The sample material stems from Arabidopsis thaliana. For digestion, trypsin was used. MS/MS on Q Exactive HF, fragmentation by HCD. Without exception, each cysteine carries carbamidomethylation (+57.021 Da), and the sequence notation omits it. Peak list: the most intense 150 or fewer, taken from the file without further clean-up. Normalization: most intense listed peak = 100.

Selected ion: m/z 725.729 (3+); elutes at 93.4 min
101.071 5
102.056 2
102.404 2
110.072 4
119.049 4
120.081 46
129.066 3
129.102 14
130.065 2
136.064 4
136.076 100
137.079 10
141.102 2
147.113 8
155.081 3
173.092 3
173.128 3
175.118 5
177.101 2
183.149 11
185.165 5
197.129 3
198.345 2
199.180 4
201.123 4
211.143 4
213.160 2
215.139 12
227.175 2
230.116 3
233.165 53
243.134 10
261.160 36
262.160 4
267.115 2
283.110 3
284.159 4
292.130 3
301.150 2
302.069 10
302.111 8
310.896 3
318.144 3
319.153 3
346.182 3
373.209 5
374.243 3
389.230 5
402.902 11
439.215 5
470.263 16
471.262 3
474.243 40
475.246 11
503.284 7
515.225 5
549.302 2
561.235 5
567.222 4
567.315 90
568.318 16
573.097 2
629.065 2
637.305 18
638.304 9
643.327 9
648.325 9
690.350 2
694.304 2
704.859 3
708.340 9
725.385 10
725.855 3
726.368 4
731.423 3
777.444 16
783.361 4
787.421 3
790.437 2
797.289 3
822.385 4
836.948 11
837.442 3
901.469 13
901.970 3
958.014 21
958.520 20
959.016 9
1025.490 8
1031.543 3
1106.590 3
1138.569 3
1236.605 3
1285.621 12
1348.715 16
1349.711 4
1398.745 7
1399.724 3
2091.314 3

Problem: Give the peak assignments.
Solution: 147.11 = y1 +K, 373.21 = y3 +PE, 470.26 = y4 +P, 567.32 = y5 +P, 284.16 = y5^2, 777.44 = y7 +PI, 389.23 = y7^2, 836.95 = y15^2, 901.47 = y16^2 +E, 958.01 = y17^2 +L, 1031.54 = y18^2 +F, 261.16 = b2 +LF, 374.24 = b3 +L, 503.28 = b4 +E, 1285.62 = b11, 643.33 = b11^2, 1398.75 = b12 +L, 129.10 = y1-18, 549.30 = y5-18, 233.17 = a2, 155.08 = internal GP, 183.15 = internal LP-28, 211.14 = internal LP, 215.14 = internal LE-28, 243.13 = internal LE, 102.06 = imm E, 120.08 = imm F, 262.16 = b2 M+1, 568.32 = y5 M+1, 837.44 = y15^2 M+1, 901.97 = y16^2 M+1, 958.52 = y17^2 M+1, 959.02 = y17^2 M+2

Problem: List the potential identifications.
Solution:
1) LFLEIERGPDDLPIPPPEK	99%

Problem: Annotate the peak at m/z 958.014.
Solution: m/z 958.014 represents y17^2, namely the last 17 residues (LEIERGPDDLPIPPPEK), charge 2+.

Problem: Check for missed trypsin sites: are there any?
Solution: The sequence shows 1: after R7.